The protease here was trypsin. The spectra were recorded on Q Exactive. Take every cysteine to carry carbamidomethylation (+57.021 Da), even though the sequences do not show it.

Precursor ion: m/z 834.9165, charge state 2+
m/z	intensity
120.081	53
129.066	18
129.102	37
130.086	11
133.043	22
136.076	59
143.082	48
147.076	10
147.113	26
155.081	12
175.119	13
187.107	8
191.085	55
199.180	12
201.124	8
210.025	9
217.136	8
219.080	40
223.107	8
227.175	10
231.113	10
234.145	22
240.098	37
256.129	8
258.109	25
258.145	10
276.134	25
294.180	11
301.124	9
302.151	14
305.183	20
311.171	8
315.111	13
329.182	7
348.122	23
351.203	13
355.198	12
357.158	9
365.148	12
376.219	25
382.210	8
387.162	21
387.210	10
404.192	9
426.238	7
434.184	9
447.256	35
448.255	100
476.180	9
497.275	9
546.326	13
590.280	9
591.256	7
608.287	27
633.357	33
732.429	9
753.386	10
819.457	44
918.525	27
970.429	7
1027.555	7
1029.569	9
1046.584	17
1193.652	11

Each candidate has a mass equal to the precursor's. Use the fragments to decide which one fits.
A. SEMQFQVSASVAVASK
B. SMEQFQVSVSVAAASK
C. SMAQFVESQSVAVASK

Pick B, SMEQFQVSVSVAAASK.

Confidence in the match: high
Peak annotations: 120.081 = Imm-F | 129.102 = y1-H2O | 130.086 = y1-NH3 | 147.113 = y1 | 191.085 = a2 | 219.080 = b2 | 234.145 = y2 | 258.145 = internal-SVA | 305.183 = y3 | 329.182 = internal-SVAA | 348.122 = b3 | 376.219 = y4 | 404.192 = internal-QFQ | 447.256 = y5 | 476.180 = b4 | 546.326 = y6 | 633.357 = y7 | 732.429 = y8 | 819.457 = y9 | 918.525 = y10 | 1046.584 = y11 | 1193.652 = y12